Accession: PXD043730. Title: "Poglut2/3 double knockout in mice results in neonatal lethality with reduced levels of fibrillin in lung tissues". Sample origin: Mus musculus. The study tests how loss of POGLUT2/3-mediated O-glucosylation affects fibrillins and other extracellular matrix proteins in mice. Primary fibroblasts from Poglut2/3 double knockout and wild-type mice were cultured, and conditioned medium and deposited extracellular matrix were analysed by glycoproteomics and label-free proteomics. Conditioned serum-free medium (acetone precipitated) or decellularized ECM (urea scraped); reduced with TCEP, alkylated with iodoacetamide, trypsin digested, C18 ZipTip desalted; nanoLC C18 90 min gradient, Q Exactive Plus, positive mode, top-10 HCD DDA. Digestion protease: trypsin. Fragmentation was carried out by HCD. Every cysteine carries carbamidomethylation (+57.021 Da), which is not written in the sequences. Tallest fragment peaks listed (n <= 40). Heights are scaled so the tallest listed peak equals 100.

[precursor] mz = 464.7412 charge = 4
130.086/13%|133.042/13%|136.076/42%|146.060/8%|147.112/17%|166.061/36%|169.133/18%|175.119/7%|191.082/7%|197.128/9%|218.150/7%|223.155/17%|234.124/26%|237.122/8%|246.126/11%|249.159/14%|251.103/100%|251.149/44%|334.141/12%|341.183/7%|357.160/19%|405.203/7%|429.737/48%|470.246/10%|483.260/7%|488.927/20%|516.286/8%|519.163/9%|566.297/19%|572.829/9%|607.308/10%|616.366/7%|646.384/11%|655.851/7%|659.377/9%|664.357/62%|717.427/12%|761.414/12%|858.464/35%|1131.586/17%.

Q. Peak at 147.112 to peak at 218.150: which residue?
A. Peak-to-peak difference 71.038; matches alanine (A), residue mass 71.037.

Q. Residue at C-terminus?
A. Lysine, i.e. K.

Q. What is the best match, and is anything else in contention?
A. DYIHPVCLPDKQTAAK, firm

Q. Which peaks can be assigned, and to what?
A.
* 130.086 = y1-NH3
* 133.042 = C(cam) immonium
* 136.076 = Y immonium
* 147.112 = y1
* 169.133 = int(PV-CO)
* 197.128 = int(PV)
* 218.150 = y2
* 223.155 = int(IH-CO)
* 251.103 = a2
* 251.149 = int(IH)
* 341.183 = int(PDK)
* 357.160 = int(PVC)
* 429.737 = y8^2
* 470.246 = int(PVCL)
* 488.927 = y13^3
* 566.297 = y10^2
* 607.308 = y11-NH3^2
* 646.384 = y6
* 655.851 = y12-NH3^2
* 664.357 = y12^2
* 761.414 = y7
* 858.464 = y8
* 1131.586 = y10

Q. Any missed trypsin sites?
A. Count: 1. Location: after K11.

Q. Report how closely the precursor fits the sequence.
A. Using the theoretical m/z of 464.7397, one obtains an error of +3.2 ppm.

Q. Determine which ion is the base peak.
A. The identity of the m/z 251.103 peak is a2: the first 2 residues (DY), charge 1+, minus CO.

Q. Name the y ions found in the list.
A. y1, y2, y6, y7, y8, y10, y12 and y13.